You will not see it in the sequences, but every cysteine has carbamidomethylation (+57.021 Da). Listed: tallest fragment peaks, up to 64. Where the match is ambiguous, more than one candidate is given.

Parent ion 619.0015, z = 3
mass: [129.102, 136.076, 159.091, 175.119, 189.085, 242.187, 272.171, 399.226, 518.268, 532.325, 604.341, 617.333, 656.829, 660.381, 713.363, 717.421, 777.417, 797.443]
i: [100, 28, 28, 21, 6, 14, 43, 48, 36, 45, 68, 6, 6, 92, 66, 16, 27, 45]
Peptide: STLKLEEAWHQFIPR, 99%
Mass error: +2.1 ppm; Cleavages seen: 9 of 14; Protein match: Ribosomal RNA large subunit methyltransferase M (rlmM, Q88L23); Protein positions: 183-197
Ion assignments:
175.119,y1
272.171,y2
532.325,y4
660.381,y5
797.443,y6
399.226,y6 2+
656.829,y10 2+
713.363,y11 2+
777.417,y12 2+
189.085,b2
242.187,internal-LK
159.091,immonium W

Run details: The analysed material came from Pseudomonas putida KT2440. Conditions of this sample: strain: PaW85 (KT2440 isogenic); material: whole cells; genotype: wild type; medium: M9 glucose + casamino acids; time: mid-log phase. Digested with trypsin. MS instrument: LTQ Orbitrap XL.